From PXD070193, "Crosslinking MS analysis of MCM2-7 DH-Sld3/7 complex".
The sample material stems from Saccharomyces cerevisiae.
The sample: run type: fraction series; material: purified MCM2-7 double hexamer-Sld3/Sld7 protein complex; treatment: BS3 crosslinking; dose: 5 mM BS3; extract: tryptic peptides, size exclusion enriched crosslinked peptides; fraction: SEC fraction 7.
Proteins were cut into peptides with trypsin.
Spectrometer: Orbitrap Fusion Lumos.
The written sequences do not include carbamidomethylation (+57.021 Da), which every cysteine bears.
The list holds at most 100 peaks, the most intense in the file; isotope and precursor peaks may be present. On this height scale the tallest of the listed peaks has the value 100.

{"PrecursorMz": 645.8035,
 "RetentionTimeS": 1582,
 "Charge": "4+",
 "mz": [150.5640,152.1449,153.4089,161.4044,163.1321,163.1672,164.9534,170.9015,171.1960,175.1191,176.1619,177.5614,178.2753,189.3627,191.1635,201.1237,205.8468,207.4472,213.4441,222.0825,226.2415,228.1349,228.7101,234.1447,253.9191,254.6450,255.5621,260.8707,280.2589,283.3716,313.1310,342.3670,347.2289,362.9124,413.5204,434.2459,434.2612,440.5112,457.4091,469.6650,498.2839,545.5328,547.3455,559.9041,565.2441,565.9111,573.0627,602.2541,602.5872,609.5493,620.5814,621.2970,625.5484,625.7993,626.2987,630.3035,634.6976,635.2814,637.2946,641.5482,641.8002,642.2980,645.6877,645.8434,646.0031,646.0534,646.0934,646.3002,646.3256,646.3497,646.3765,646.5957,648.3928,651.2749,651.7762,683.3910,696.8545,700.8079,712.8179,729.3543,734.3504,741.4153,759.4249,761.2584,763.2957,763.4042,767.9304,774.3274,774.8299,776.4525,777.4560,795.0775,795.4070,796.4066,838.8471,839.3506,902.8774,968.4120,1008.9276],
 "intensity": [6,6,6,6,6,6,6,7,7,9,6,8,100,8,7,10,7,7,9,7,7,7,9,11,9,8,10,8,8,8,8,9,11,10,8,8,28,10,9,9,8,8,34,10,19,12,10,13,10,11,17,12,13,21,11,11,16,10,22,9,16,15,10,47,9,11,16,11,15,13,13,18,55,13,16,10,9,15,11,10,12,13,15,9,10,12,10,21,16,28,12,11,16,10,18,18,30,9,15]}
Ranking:
- M(+15.99)DESDRTAIHEVM(+15.99)EQQTISISK | probable
Formula: C104H174N30O42S2
Monoisotopic mass: 2579.1843 Da
Share of listed intensity explained: 29%
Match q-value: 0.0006
Protein: DNA replication licensing factor MCM7 (MCM7, P38132)
Location: 529-550
Peaks accounted for: 234.1447 y2, 347.2289 y3, 434.2612 y4, 547.3455 y5, 602.2541 b15 3+, 602.5872 b15 3+ isotope, 641.5482 prec-NH3 4+, 641.8002 prec-NH3 4+ isotope, 648.3928 y6, 651.2749 b11 2+, 651.7762 b11 2+ isotope, 700.8079 b12 2+, 759.4249 y7-NH3, 774.3274 b13 2+, 774.8299 b13 2+ isotope, 776.4525 y7, 777.4560 y7 isotope, 838.8471 b14 2+, 839.3506 b14 2+ isotope, 902.8774 b15 2+